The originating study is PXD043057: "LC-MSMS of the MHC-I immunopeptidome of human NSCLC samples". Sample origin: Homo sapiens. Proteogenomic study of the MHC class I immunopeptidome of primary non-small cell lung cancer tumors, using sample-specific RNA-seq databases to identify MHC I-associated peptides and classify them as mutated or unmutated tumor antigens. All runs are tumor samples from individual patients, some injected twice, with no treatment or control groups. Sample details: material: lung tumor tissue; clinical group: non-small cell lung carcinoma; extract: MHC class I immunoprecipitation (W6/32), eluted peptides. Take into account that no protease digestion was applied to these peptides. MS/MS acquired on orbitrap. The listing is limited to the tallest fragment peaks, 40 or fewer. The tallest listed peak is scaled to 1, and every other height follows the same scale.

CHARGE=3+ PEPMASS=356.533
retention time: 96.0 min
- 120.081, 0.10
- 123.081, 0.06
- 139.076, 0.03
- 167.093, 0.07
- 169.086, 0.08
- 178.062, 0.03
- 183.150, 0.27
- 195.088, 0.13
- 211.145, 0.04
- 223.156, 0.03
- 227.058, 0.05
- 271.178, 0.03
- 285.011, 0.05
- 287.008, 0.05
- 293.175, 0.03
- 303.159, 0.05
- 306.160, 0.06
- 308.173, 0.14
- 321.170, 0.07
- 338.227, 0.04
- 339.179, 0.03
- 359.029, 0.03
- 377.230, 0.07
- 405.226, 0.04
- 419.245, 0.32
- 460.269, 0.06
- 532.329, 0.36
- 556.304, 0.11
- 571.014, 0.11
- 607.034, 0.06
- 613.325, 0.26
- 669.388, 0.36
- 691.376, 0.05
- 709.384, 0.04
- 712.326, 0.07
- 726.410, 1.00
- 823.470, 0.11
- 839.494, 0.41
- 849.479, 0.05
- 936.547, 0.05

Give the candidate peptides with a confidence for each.
MPLGHIMRL [high]

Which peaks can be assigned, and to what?
m/z 167.093: int GH-CO
m/z 183.150: int PL-CO
m/z 195.088: int GH
m/z 211.145: int PL
m/z 271.178: y2-NH3
m/z 308.173: int LGH
m/z 405.226: int PLGH
m/z 419.245: y3
m/z 460.269: y8-NH3 2+
m/z 532.329: y4
m/z 669.388: y5
m/z 709.384: y6-NH3
m/z 726.410: y6
m/z 839.494: y7
m/z 936.547: y8

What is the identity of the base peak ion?
m/z 726.410 is assigned as y6, that is, the last 6 residues (GHIMRL), charge 1+.

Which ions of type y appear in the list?
y3, y4, y5, y6, y7 and y8.

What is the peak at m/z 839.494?
Peak at m/z 839.494, assigned y7: the last 7 residues (LGHIMRL), charge 1+.